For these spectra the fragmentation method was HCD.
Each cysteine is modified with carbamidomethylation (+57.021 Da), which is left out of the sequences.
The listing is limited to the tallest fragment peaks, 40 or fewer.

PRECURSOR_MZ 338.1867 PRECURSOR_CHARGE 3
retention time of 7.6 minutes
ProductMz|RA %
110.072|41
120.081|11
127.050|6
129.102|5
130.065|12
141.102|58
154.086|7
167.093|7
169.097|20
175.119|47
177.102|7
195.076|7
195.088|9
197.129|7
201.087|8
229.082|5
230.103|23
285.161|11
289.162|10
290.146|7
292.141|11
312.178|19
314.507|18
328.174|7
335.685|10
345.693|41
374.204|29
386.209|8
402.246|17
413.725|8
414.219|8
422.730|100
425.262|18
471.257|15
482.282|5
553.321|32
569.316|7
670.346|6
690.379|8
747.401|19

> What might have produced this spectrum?
#1 APPGHQLHR - 99%

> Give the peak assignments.
  422.730 y7 2+
  141.102 a2
  175.119 y1
  345.693 y5 2+
  110.072 imm H
  553.321 y4
  374.204 y6 2+
  169.097 b2
  747.401 y6
  312.178 y2
  314.507 y8 3+
  425.262 y3
  471.257 y8 2+
  292.141 PGH internal
  195.088 GH internal
  414.219 y7-NH3 2+
  690.379 y5
  167.093 GH-CO internal
  670.346 PGHQLH internal